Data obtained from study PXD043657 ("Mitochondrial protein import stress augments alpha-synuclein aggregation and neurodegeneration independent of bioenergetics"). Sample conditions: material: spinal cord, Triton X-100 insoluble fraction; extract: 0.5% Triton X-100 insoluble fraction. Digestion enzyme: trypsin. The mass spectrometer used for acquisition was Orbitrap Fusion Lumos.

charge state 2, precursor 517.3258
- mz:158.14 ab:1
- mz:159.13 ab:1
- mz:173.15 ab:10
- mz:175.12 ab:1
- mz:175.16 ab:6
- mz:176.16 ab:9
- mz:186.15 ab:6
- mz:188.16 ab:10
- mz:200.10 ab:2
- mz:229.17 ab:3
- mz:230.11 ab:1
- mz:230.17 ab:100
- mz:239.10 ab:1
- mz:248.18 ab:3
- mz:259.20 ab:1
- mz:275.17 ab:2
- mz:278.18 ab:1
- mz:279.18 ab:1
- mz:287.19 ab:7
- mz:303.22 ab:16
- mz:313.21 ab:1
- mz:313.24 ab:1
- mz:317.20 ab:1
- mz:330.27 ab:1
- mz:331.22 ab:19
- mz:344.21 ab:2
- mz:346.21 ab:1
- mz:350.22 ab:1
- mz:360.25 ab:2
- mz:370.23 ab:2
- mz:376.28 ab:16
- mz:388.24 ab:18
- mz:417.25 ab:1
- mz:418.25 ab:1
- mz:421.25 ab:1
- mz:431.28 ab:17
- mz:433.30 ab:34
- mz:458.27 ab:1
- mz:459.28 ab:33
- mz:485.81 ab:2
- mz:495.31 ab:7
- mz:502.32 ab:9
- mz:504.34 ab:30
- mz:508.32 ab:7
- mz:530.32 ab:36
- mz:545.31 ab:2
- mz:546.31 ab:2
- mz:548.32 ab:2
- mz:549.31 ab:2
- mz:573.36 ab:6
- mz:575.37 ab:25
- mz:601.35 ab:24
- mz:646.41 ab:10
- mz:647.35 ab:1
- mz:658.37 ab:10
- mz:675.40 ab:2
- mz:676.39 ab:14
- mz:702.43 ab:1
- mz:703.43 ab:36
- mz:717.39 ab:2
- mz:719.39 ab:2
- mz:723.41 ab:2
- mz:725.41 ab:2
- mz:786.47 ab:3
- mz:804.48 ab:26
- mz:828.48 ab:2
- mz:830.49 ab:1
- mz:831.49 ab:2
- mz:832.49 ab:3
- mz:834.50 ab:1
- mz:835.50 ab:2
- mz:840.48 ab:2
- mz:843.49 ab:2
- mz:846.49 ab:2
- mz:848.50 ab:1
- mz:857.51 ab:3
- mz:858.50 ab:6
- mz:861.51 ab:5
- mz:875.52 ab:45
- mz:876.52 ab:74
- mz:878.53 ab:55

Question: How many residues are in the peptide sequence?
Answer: Residues: 7.

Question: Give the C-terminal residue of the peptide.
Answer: Lysine (K)

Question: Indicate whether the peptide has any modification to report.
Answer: Yes, as follows: a TMT 6/10/11-plex tag on the N-terminus and a TMT 6/10/11-plex tag on K7.

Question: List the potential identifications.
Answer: [+229.1629]-TGAAAGK[+229.1629]
Match probability: 99%

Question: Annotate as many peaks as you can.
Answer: 200.10: internal-GAA, 230.17: whole tag, 303.22: a1, 331.22: b1, 360.25: a2, 370.23: b2-H2O, 376.28: y1, 388.24: b2, 431.28: a3, 433.30: y2, 459.28: b3, 502.32: a4, 504.34: y3, 508.32: parent-H2O++, 530.32: b4, 573.36: a5, 575.37: y4, 601.35: b5, 646.41: y5, 658.37: b6, 703.43: y6

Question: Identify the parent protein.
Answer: Histone H1.3 (H1-3, P43277), residues 27 to 33.

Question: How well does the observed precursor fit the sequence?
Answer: The calculated m/z comes out at 517.3239, for an error of +3.6 ppm.

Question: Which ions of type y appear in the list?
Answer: y1, y2, y3, y4, y5 and y6.

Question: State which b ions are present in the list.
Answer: b1, b2, b3, b4, b5 and b6.